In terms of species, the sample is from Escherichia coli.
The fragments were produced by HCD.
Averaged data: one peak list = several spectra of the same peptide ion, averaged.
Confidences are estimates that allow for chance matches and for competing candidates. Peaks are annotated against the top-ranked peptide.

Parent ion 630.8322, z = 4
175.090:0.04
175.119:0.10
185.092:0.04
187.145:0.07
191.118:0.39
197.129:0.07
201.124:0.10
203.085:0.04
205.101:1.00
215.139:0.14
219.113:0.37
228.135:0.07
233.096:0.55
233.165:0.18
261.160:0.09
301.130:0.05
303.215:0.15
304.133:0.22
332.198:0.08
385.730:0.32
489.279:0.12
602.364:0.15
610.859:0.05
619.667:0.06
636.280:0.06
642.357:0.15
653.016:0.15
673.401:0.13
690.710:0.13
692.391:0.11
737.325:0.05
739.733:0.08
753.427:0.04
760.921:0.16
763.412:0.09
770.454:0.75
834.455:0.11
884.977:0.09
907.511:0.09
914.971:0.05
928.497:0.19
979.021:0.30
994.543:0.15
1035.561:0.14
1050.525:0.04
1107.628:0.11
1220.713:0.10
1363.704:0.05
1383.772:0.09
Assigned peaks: a2 at 205.101 | y7 at 770.454 | b2 at 233.096 | int(AF-CO) at 191.118 | int(AF) at 219.113 | y7++ at 385.730 | y17++ at 979.021 | b3 at 304.133 | y16++ at 928.497 | int(FL-CO) at 233.165 | y13++ at 760.921 | y17+++ at 653.016 | y5 at 602.364 | y2 at 303.215 | y9 at 994.543 | int(LT) at 215.139 | y18++ at 1035.561 | y6 at 673.401 | y18+++ at 690.710 | y4 at 489.279 | y14++ at 834.455 | y10 at 1107.628 | y12++ at 692.391 | y11 at 1220.713 | int(LS) at 201.124 | y8 at 907.511 | y12 at 1383.772 | y20+++ at 763.412 | y15++ at 884.977 | int(FL) at 261.160 | y19+++ at 739.733 | int(AFL) at 332.198 | int(LT-CO) at 187.145 | int(LT-H2O) at 197.129 | int(HY) at 301.130 | y11++ at 610.859 | y7-NH3 at 753.427 | int(MA) at 203.085 | int(MA-CO) at 175.090
Assignment: TMAFLTSTFHYLLSHPAIADRK, probability 99%
Modifications: none; Calculated mass: 2519.2995 Da; Matched intensity: 92%; Protein: ATP-dependent RNA helicase RhlB (rhlB, P0A8J8); Organism: Escherichia coli